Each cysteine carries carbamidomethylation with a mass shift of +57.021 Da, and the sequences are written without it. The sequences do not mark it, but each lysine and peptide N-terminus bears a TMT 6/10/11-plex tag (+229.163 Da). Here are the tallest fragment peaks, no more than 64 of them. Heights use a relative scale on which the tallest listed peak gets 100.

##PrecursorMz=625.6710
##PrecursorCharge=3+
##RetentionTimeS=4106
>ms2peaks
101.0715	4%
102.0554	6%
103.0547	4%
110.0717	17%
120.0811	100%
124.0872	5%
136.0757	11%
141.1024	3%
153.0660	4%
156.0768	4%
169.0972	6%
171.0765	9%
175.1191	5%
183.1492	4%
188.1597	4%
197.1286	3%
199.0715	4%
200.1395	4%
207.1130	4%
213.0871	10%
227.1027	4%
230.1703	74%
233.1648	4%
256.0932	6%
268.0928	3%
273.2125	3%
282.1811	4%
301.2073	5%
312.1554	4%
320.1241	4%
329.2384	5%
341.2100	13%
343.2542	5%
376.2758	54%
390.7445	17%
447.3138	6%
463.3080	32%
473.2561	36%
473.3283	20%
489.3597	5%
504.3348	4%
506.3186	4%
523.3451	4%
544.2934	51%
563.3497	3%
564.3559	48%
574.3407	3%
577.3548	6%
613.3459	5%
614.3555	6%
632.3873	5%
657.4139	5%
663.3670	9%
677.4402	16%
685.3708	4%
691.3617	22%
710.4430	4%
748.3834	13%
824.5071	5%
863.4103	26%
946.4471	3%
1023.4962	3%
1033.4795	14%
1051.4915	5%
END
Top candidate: AGDAFGDTSFLTSK (0.99)
Share of listed intensity explained: 67% | Backbone bonds with an ion: 11 of 13 | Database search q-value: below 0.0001 | Measured neutral mass: 1873.991 Da | Order not shown by the fragments: G2-D3, T8-S9
Fragment annotation: 120.0811 -> imm F; 230.1703 -> whole tag; 376.2758 -> y1; 544.2934 -> b4; 564.3559 -> y3; 473.2561 -> b3; 463.3080 -> y2; 863.4103 -> b7; 691.3617 -> b5; 677.4402 -> y4; 1033.4795 -> b9-H2O; 748.3834 -> b6; 663.3670 -> a5; 1051.4915 -> b9; 301.2073 -> b1; 824.5071 -> y5; 320.1241 -> int FGD; 946.4471 -> b8-H2O; 1023.4962 -> a9; 273.2125 -> a1

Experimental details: This sample is of Mus musculus origin. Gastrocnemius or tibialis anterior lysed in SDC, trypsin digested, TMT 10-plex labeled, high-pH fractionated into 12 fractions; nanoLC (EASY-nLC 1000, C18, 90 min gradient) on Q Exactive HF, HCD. Conditions of this sample: material: skeletal muscle. Digested with trypsin. The data come from Q Exactive HF.